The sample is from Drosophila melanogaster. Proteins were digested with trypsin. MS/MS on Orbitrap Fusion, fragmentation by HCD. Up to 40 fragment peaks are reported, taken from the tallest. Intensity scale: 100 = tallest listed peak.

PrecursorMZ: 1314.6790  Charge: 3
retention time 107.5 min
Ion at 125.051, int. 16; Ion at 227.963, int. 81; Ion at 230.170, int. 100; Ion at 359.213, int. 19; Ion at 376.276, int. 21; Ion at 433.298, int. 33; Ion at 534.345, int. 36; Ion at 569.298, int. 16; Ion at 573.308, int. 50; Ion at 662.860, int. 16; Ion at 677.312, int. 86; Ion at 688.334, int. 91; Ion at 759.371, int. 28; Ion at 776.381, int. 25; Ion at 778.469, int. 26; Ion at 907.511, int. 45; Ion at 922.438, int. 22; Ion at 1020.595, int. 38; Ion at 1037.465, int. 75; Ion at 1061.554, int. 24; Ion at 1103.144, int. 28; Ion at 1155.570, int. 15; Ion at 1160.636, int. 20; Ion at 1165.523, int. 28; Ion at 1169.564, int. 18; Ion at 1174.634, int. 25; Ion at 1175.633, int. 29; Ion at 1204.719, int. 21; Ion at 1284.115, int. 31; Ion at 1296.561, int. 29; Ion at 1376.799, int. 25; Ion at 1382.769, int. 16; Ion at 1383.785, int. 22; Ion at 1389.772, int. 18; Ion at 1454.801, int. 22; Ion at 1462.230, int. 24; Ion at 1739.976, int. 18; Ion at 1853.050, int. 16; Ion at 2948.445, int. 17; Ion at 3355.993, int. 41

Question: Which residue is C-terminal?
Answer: Lysine (K)

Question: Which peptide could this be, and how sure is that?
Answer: (tmt)-EVDDAYDQMVIDDK(tmt)NQIDTAALIEMLTGK(tmt)
Match confidence: firm, 99%

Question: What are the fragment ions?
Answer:
  230.17 intact tag
  359.21 b1
  376.28 y1
  433.30 y2
  534.35 y3
  573.31 b3
  688.33 b4
  759.37 b5
  778.47 y5
  907.51 y6
  922.44 b6
  1020.60 y7
  1037.47 b7
  1165.52 b8
  1169.56 b16²⁺
  1204.72 y9
  1296.56 b9
  1376.80 y11

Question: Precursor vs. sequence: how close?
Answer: We calculate m/z 1314.6826, so the error is -2.7 ppm.

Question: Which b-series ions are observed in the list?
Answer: b1, b3, b4, b5, b6, b7, b8, b9 and b16.

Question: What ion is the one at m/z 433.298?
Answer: The peak at m/z 433.298 belongs to y2, i.e. the last 2 residues (GK), charge 1+.